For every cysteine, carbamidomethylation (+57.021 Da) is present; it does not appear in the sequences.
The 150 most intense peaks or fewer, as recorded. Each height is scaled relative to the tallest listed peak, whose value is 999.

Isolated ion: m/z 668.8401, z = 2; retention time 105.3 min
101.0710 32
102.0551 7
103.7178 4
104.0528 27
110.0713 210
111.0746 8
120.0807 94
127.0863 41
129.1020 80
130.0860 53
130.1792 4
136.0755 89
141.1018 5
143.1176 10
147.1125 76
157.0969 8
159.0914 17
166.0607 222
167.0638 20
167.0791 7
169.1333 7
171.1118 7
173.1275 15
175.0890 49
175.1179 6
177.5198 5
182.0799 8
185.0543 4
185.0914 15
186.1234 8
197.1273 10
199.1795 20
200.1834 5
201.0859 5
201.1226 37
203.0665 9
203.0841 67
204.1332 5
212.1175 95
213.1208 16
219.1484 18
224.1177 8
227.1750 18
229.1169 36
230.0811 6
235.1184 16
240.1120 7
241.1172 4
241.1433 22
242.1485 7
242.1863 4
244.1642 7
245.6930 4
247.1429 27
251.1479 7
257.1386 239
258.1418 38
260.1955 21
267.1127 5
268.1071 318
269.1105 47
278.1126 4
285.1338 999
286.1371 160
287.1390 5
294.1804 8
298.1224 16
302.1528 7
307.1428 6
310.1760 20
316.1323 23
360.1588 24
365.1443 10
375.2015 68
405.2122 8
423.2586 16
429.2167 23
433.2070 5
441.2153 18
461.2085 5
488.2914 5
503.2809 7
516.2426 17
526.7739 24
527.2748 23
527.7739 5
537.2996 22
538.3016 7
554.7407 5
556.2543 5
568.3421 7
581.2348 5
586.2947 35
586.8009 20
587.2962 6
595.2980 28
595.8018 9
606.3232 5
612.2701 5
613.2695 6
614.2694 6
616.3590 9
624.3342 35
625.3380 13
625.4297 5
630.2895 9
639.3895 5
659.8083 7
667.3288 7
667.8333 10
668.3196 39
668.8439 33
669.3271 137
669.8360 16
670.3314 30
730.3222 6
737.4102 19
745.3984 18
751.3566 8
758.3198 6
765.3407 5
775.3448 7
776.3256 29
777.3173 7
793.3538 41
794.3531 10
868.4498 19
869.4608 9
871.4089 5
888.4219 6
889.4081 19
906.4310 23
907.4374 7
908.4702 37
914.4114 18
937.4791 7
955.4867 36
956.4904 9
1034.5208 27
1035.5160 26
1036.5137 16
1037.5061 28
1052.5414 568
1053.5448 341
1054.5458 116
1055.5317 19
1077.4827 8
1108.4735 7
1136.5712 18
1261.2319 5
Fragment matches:
imm(M)	104.05
imm(H)	110.07
imm(H) M+1	111.07
imm(F)	120.08
y1-H2O	129.10
y1-NH3	130.09
imm(Y)	136.08
y1	147.11
int PS-CO	157.10
int PS-H2O	167.08
int LS-CO	173.13
int PS	185.09
int LS	201.12
int HP	235.12
y2-H2O	242.19
a2	257.14
a2 M+1	258.14
y2	260.20
int NY	278.11
b2	285.13
b2 M+1	286.14
b2 M+2	287.14
int PSM-H2O	298.12
int PSM	316.13
int SNY	365.14
y3	423.26
int PSML	429.22
int PSMLS	516.24
y9++	526.77
y9++ M+1	527.27
y9++ M+2	527.77
y4	537.30
y4 M+1	538.30
y10-H2O++	586.29
y10-H2O++ M+1	586.80
y10++	595.30
y10++ M+1	595.80
y5-H2O	606.32
y5	624.33
y5 M+1	625.34
int PSMLSN	630.29
y6	737.41
y7	868.45
y7 M+1	869.46
b8	914.41
y8-H2O	937.48
y8	955.49
y8 M+1	956.49
y9-H2O	1034.52
y9-H2O M+1	1035.52
y9-H2O M+2	1036.51
y9	1052.54
y9 M+1	1053.54
y9 M+2	1054.55
b9	1077.48
Peptide call: FHPSMLSNYLK, probability 99%
Modified residues: none | Molecular formula: C62H93N15O16S | Share of listed intensity explained: 65% | Bonds covered: 10 of 10 | From protein: mRNA-capping enzyme (RNGTT, O60942) | Position in protein: 45-55

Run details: Sample from Homo sapiens. Conditions of this sample: strain: K562; treatment: none (nuclear proteome); extract: nuclear extract, FASP digest; method: label-free, SAX fractionation; fraction: SAX pH 6. Proteolysis was carried out with trypsin. Fragmentation method: HCD.